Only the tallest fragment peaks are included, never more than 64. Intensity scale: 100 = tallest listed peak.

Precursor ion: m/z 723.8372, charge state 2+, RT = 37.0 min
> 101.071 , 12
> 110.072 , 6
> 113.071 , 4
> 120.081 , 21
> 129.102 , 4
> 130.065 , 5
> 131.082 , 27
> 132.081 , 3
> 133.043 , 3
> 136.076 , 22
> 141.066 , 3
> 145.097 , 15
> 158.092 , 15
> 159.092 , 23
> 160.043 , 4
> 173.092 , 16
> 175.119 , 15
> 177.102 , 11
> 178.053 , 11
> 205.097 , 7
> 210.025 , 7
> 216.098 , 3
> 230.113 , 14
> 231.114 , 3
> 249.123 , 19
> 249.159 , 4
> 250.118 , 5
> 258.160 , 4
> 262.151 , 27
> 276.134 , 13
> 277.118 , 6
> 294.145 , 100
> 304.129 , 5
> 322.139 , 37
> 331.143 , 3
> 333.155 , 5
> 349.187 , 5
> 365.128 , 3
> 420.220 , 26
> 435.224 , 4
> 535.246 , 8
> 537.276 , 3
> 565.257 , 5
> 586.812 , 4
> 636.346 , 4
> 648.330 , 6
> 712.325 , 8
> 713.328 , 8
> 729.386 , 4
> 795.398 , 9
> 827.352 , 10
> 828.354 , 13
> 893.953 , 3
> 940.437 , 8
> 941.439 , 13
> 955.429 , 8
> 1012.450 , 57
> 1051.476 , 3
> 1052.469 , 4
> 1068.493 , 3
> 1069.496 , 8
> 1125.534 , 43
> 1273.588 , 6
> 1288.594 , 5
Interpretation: [+57.0215]-TYIGC[+57.0215]FIDSSAR 80%
Fragment matches: 294.145 is a2, 1012.450 is y9, 1125.534 is y10, 322.139 is b2, 131.082 is a1, 420.220 is y4, 136.076 is imm Y, 120.081 is imm F, 158.092 is y1-17, 175.119 is y1, 795.398 is y7, 955.429 is y8, 535.246 is y5, 648.330 is y6, 1288.594 is y11, 304.129 is b2-18, 435.224 is b3, 133.043 is imm C(cam), 365.128 is int(GC[+57.0215]F), 331.143 is int(IGC[+57.0215])

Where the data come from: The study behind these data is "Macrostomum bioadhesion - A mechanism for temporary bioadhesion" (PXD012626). Source organism: Macrostomum lignano. Conditions of this sample: strain: DV1; material: adhesive footprints. Proteins were subjected to digestion with trypsin. Spectra were recorded on Q Exactive using HCD fragmentation.